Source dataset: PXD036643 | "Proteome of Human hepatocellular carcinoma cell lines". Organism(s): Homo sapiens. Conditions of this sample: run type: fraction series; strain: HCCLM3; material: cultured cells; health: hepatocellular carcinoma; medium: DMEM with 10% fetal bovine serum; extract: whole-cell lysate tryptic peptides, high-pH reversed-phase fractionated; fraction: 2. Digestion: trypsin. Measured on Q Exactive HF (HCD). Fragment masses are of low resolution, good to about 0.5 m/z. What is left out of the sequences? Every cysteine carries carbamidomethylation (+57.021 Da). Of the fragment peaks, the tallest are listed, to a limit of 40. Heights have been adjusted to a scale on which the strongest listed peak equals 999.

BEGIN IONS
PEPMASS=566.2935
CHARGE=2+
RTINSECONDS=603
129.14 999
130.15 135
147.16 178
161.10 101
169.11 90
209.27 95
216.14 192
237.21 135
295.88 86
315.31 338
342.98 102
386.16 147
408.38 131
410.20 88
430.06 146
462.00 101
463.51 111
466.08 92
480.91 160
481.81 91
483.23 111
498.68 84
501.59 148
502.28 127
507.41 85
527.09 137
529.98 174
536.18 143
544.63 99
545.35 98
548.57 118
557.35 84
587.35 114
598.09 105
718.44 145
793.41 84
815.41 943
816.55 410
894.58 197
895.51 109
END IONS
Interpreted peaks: 129.14 y1-H2O+, 147.16 y1+, 161.10 a2+, 315.31 y3+, 386.16 y4+ or a4+, 408.38 y9++, 545.35 b5+, 557.35 parent-H2O++, 587.35 y7+, 718.44 y8+, 815.41 y9+, 816.55 y9+ isotope
Best hit: TSKPMGGSAPAK
Confidence: 0.99
Chemical formula: C47H82N14O16S | Precursor error: -2.6 ppm | Bonds covered: 5 of 11 | Protein: Cytoskeleton-associated protein 5 (CKAP5, Q14008) | Observed mass: 1130.572 Da | Peptide ends: one end was not made by the enzyme